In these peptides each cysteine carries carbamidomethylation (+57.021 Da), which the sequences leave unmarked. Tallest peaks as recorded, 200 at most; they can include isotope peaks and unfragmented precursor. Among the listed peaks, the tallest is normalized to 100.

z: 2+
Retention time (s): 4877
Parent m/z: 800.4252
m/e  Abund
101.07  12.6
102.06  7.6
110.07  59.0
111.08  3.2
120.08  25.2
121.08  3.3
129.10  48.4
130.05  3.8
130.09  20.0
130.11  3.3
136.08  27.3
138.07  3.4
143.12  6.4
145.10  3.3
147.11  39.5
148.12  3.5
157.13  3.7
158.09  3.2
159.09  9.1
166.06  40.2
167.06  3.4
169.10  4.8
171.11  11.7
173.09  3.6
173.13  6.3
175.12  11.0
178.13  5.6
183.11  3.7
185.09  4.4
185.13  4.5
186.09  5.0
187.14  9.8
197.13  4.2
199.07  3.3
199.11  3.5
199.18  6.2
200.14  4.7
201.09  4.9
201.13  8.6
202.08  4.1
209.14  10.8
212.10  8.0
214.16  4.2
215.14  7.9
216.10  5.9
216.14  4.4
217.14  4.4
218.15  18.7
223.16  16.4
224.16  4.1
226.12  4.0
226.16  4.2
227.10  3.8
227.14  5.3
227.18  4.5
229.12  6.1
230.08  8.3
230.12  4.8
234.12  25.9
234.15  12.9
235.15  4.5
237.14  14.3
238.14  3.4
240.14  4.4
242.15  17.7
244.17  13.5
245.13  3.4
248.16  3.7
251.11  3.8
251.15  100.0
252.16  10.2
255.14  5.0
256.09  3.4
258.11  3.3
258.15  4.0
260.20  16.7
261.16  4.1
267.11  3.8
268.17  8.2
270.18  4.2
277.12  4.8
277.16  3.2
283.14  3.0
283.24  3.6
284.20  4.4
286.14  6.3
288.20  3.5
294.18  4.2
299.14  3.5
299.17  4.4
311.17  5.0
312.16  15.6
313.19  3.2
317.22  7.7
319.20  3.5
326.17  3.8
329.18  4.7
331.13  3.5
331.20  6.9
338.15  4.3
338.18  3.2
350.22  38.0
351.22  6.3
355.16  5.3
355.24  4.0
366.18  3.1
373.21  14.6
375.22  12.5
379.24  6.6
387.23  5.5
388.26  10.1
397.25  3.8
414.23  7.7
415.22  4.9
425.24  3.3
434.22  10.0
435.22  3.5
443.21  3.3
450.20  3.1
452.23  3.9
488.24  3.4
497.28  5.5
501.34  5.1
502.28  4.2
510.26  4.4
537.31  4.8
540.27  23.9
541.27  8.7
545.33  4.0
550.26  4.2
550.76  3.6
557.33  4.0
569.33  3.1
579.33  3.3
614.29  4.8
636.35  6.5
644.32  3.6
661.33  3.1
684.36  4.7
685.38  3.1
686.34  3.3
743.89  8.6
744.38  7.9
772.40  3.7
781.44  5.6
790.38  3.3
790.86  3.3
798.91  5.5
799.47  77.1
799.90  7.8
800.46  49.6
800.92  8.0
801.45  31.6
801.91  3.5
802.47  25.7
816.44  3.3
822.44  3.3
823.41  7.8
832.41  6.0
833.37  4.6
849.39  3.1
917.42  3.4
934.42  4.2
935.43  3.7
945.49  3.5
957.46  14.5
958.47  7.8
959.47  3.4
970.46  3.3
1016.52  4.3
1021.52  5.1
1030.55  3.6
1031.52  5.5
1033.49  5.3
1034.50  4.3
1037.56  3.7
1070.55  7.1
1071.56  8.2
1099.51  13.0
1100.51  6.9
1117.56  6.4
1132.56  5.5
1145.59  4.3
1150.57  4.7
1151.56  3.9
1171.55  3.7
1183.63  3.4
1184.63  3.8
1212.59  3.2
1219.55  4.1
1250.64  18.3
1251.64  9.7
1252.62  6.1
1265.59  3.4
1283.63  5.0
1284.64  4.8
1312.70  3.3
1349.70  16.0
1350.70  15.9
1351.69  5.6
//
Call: IHVTQEDFELAVAK - 0.99
Modifications: none
Elemental formula: C72H114N18O23
Precursor mass error: +3.4 ppm
Backbone bonds with an ion: 11 of 13
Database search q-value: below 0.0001
Protein's organism: Candida albicans
Measured neutral mass: 1598.836 Da
Order not fixed by the main ion series: T4-Q5, E6-D7
Explained peaks: immonium Q 101.07; immonium E 102.06; immonium H 110.07; immonium H 13C 111.08; immonium F 120.08; immonium F 13C 121.08; y1-H2O+ 129.10; y1-NH3+ 130.09; y1-H2O+ 13C 130.11; y1+ 147.11; y1+ 13C 148.12; y2-H2O+ 200.14; y2-NH3+ 201.13; y2+ 218.15; a2+ 223.16; a2+ 13C 224.16; int(AVA) 242.15; b2+ 251.15; b2+ 13C 252.16; int(LAV) 284.20; int(VTQ-H2O) 311.17; y3+ 317.22; int(VTQ) 329.18; int(HVT) 338.18; b3+ 350.22; b3+ 13C 351.22; int(LAVA) 355.24; y4+ 388.26; y5+ 501.34; b9++ 550.26; b9++ 13C 550.76; b5+ 579.33; y13++ 743.89; b7+ 823.41; b8+ 970.46; y9+ 1021.52; b9+ 1099.51; b9+ 13C 1100.51; y10-NH3+ 1132.56; b10+ 1212.59; y11+ 1250.64; y11+ 13C 1251.64; b11+ 1283.63; b11+ 13C 1284.64; y12+ 1349.70; y12+ 13C 1350.70; y12+ 13C2 1351.69

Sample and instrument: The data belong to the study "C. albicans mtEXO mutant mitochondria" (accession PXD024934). The sample was taken from Candida albicans. Sample details: material: isolated mitochondria; extract: FASP trypsin digest. Digestion enzyme: trypsin. The fragmentation method was HCD, and the measurements were made on LTQ Orbitrap Elite.